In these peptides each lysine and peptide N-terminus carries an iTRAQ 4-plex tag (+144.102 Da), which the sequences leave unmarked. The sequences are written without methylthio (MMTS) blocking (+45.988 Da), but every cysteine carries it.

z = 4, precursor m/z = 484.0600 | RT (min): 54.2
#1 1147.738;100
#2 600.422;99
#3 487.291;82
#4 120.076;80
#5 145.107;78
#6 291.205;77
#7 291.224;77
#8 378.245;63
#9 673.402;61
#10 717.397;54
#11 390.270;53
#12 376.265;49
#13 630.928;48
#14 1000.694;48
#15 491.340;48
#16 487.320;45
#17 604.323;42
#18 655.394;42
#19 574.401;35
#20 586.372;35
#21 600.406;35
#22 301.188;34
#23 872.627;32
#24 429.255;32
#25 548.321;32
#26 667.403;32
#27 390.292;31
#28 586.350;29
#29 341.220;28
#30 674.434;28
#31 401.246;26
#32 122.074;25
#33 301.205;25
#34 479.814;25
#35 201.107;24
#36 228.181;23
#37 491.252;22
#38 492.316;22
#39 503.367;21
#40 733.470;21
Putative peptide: LTQVSLFQKPLVK [0.99]
Modified residues: only the fixed ones
Mass error: -1.5 ppm
Matched intensity: 36%
Fragment assignments:
b3: 487.291
y3: 503.367
b4: 586.372
y4: 600.422
y8^2: 630.928
b5-H2O: 655.394
b9^2: 667.403
b5: 673.402
y9^2: 674.434
y5: 872.627
y6: 1000.694
y7: 1147.738

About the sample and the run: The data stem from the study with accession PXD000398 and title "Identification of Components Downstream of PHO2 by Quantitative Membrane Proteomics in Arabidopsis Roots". The sample was prepared from Arabidopsis thaliana. The study searched for proteins downstream of the ubiquitin-conjugating enzyme PHO2 in Arabidopsis roots. It used iTRAQ-labelled quantitative membrane proteomics, comparing wild type and the pho2 mutant under two phosphate growth conditions, with SCX-fractionated replicate sets. Root membrane proteins were digested with trypsin, labelled with iTRAQ 4-plex and fractionated by SCX. LC-MS/MS ran on a Waters Q-TOF Premier (replicate 1) or an AB SCIEX TripleTOF 5600 (replicates 2 and 3). Experimental condition: material: root; fraction: SCX fraction 48. Protease for the digest: trypsin. Data were collected on TripleTOF 5600.